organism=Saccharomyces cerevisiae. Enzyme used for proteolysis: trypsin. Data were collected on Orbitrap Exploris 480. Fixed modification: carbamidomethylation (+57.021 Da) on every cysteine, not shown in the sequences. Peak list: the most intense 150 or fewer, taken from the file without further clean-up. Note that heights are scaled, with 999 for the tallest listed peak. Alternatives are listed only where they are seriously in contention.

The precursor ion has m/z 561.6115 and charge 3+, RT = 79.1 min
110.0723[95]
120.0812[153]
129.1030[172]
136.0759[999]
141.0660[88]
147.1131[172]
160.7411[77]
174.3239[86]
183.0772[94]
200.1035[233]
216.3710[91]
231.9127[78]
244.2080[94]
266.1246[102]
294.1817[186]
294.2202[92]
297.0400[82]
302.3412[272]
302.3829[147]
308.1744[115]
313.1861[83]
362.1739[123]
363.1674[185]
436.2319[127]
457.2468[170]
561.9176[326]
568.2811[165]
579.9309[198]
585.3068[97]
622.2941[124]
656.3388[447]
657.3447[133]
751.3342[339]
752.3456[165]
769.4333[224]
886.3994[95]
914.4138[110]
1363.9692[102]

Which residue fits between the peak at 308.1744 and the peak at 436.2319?
Gap of 128.0575 observed, consistent with residue mass 128.0586 for glutamine (Q).

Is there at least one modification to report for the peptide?
No, none.

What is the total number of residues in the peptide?
14 residues long.

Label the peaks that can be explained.
110.0723 [imm(H)], 120.0812 [imm(F)], 129.1030 [y1-H2O+], 136.0759 [imm(Y)], 147.1131 [y1+], 200.1035 [int(AQ)], 266.1246 [int(HQ)], 294.1817 [y2+], 308.1744 [b3+], 313.1861 [int(LAQ)], 363.1674 [int(AQY)], 436.2319 [b4+], 457.2468 [y3+], 568.2811 [y4-NH3+], 585.3068 [y4+], 622.2941 [b6+], 656.3388 [y5+], 657.3447 [y5+ isotope], 751.3342 [b7+], 769.4333 [y6+], 914.4138 [b8+]

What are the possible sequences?
VAHQEGEYLAQYFK
Confidence: almost certain, 99%

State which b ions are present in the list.
b3, b4, b6, b7 and b8.